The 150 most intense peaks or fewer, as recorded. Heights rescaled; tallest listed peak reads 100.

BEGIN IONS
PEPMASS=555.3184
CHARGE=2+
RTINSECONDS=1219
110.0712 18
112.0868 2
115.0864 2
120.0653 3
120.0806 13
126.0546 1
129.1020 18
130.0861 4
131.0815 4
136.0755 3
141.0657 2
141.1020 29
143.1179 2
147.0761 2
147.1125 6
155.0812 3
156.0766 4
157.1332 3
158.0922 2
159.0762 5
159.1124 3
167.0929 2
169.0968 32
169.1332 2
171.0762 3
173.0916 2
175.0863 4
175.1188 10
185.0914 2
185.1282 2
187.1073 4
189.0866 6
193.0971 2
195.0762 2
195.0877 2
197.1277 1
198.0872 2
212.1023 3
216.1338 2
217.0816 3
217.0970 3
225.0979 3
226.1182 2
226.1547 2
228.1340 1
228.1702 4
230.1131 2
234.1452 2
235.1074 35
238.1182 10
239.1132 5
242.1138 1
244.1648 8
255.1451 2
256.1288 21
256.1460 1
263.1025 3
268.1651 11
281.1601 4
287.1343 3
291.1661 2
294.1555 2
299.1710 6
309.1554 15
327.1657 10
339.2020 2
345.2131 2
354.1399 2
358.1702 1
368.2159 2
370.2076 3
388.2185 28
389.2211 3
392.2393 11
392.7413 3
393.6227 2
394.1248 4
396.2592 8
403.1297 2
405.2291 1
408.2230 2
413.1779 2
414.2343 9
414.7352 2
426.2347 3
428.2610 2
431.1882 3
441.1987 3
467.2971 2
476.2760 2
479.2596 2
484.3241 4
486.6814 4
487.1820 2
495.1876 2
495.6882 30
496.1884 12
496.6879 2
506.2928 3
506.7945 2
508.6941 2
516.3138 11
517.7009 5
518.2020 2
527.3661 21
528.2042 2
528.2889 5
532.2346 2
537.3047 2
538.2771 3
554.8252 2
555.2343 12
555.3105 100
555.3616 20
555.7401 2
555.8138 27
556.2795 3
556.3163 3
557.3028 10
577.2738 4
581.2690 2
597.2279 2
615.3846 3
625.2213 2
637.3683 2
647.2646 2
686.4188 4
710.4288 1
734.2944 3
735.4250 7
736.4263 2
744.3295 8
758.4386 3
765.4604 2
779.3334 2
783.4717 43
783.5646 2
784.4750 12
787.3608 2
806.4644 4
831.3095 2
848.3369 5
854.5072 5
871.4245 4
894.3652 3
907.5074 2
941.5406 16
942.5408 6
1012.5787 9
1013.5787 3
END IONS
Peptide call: PASAPAVKPGSK
Reliability: almost certain
Calculated mass: 1108.6241 Da; Error: -1.6 ppm; Matched intensity: 39%; Bond coverage: 11 of 11; Protein: Microtubule-associated protein 4 (MAP4, P36225); Position in protein: 738-749; Order not fixed by the main ion series: none
Matched peaks: 129.10 y1-H2O, 130.09 y1-NH3, 131.08 internal-AS-CO, 141.07 internal-AS-H2O, 141.10 a2, 147.11 y1, 155.08 internal-PG, 159.08 internal-AS, 169.10 b2, 212.10 internal-ASA-H2O, 216.13 y2-H2O, 226.15 internal-KP, 228.13 a3, 228.17 internal-VK, 230.11 internal-ASA, 234.15 y2, 238.12 b3-H2O, 242.11 internal-PGS, 256.13 b3, 268.17 internal-PAV, 291.17 y3, 299.17 a4, 309.16 b4-H2O, 327.17 b4, 339.20 internal-APAV, 370.21 y4-H2O, 388.22 y4, 389.22 y4 M+1, 392.24 y8 2+, 392.74 y8 2+ M+1, 396.26 internal-PAVK, 516.31 y5, 615.38 y6, 686.42 y7, 765.46 y8-H2O, 783.47 y8, 784.48 y8 M+1, 854.51 y9, 941.54 y10, 942.54 y10 M+1, 1012.58 y11, 1013.58 y11 M+1

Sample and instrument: Material from Bos taurus was analysed. Protease for the digest: trypsin. Data were collected with HCD fragmentation on Orbitrap Exploris 480.